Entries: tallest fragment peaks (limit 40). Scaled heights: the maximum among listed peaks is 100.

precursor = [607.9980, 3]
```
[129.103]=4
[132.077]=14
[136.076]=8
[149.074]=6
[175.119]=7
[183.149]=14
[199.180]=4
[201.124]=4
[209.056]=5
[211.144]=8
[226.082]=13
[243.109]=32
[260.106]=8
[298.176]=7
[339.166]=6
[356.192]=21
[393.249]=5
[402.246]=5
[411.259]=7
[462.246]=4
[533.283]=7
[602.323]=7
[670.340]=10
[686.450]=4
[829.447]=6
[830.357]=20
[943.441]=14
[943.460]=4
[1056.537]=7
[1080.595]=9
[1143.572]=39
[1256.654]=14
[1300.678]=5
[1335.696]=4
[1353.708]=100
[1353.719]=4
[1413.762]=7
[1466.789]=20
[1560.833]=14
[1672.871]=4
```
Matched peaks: y11 at 1353.708 | y9 at 1143.572 | b2 at 243.109 | b3 at 356.192 | y12 at 1466.789 | y10 at 1256.654 | int(LP-CO) at 183.149 | b2-NH3 at 226.082 | y5 at 670.340 | int(LP) at 211.144 | int(PLS) at 298.176 | precursor-NH3³⁺ at 602.323 | y8 at 1056.537 | y1 at 175.119 | y4 at 533.283 | int(LPLS) at 411.259 | b3-NH3 at 339.166 | y3 at 462.246 | y11-H2O at 1335.696 | int(LS) at 201.124 | y7 at 943.460
Candidates: {"NQLLPLSLIC[Carbamidomethyl]HAWTR": "99%"}
Modifications: carbamidomethylation on C10
Chemical formula: C82H132N24O21S
Cleavages seen: 11 of 14
Measured neutral mass: 1820.972 Da

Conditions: Sample: Nematostella vectensis. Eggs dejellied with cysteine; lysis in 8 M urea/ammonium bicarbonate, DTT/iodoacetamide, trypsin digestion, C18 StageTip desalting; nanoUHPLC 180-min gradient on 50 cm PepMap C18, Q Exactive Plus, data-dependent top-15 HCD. The protease used was trypsin. The peak lists were processed by MaxQuant, which moves fragments of known charge to their 1+ m/z.